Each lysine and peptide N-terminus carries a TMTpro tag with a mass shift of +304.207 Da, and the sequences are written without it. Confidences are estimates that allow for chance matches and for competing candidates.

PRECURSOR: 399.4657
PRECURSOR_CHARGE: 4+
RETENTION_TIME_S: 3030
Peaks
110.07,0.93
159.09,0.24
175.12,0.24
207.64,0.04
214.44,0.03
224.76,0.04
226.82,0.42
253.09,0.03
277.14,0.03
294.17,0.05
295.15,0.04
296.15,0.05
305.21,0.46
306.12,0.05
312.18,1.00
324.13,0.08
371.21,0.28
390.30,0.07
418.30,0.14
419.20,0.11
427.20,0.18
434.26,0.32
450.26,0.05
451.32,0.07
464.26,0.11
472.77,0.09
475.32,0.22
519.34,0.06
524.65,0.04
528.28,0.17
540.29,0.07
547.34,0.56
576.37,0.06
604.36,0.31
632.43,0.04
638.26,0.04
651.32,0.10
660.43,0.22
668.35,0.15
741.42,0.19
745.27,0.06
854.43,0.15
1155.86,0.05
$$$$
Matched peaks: 175.12 is y(1) +R; 312.18 is y(2) +H; 427.20 is y(3) +D; 540.29 is y(4) +L; 668.35 is y(5) +Q; 854.43 is y(6) +W; 418.30 is b(1) +L; 475.32 is b(2) +G; 604.36 is b(3) +E; 741.42 is b(4) +H; 371.21 is b(4)++; 464.26 is b(5)++ +W; 528.28 is b(6)++ +Q; 294.17 is y(2)-H2O; 295.15 is y(2)-NH3; 651.32 is y(5)-NH3; 419.20 is y(6)-NH3++; 390.30 is a(1); 576.37 is a(3); 253.09 is int DH; 306.12 is int GEH-H2O; 324.13 is int GEH; 110.07 is H immonium; 159.09 is W immonium; 305.21 is whole tag
Rank 1: LGEHWQLDHR (prob. 99%)
Mods: only the fixed ones | Molecular formula: C65[13C]7H108N20[15N]2O19 | Mass error: +0.0 ppm | Matched intensity: 71% | Backbone bonds with an ion: 9 of 9 | Measured neutral mass: 1593.834 Da

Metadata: The peptides come from proteins digested with trypsin. Mass spectrometer: Orbitrap Fusion Lumos.